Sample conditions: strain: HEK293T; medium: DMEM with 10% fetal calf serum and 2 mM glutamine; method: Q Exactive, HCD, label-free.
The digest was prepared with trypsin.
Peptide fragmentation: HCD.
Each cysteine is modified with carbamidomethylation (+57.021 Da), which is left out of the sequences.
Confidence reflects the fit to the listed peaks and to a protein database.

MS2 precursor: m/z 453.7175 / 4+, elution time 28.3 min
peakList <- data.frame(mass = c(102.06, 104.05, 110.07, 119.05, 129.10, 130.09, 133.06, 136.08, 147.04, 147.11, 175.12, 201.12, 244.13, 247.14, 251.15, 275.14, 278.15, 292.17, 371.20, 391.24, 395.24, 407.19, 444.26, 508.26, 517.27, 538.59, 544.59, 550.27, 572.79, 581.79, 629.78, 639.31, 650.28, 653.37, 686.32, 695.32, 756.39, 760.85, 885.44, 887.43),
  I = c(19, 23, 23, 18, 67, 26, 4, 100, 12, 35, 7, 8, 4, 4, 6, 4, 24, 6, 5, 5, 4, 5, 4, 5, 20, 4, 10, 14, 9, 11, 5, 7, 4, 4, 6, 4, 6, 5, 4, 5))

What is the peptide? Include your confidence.
YKDQDEEDRELIMK
ID confidence: firm

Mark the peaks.
E immonium 102.06
M immonium 104.05
y1-H2O 129.10
y1-NH3 130.09
Y immonium 136.08
y1 147.11
int(KD) 244.13
b2-NH3 275.14
y2 278.15
b2 292.17
y3 391.24
y6 2+ 395.24
b3 407.19
y8-H2O 2+ 508.26
y8 2+ 517.27
y13 3+ 550.27
y9-H2O 2+ 572.79
y9 2+ 581.79
y10 2+ 639.31
b5 650.28
y12 2+ 760.85

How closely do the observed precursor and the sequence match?
The theoretical m/z is 453.7175, which gives an error of +0.1 ppm.

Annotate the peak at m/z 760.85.
What appears at m/z 760.85 is y12 2+, namely the last 12 residues (DQDEEDRELIMK), charge 2+.

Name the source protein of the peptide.
Ribosome quality control complex subunit NEMF (NEMF, O60524), residues 883 to 896.